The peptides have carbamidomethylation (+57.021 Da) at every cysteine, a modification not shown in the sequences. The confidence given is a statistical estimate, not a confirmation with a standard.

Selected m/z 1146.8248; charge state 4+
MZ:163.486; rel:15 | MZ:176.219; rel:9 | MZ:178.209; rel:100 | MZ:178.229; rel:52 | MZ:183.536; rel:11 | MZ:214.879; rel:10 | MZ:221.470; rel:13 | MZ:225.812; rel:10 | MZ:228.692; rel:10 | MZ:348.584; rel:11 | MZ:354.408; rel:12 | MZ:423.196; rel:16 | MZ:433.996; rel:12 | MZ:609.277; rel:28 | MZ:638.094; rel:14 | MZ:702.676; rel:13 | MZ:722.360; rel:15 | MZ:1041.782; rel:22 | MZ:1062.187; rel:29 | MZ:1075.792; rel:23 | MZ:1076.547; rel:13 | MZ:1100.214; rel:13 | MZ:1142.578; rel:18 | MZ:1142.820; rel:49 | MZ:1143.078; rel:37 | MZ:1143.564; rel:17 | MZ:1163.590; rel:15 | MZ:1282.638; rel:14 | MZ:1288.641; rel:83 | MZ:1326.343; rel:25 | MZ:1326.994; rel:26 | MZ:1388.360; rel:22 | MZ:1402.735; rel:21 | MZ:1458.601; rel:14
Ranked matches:
1) DVAHWLGCSATSTFNFHPNVRPVPLELHIQGFNISHTQTR, probability 60%
Neutral mass: 4583.270 Da
Ions assigned: 1288.641 (y11); 1142.820 (precursor-NH3⁴⁺ iso1); 1143.078 (precursor-NH3⁴⁺ iso2); 609.277 (b5); 1142.578 (precursor-NH3⁴⁺); 1143.564 (y10-NH3); 423.196 (b4); 722.360 (b6)

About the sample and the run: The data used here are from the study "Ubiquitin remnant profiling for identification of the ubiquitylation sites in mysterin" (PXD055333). Biological source: Homo sapiens. Sample details: strain: HEK293T; material: cells; genotype: mysterin RING finger and RZ finger mutant (H4014N/H4509A) overexpression; extract: K-ε-GG ubiquitin remnant peptide enrichment. The peptides come from proteins digested with trypsin. Acquisition details: instrument Orbitrap Fusion Lumos, fragmentation HCD.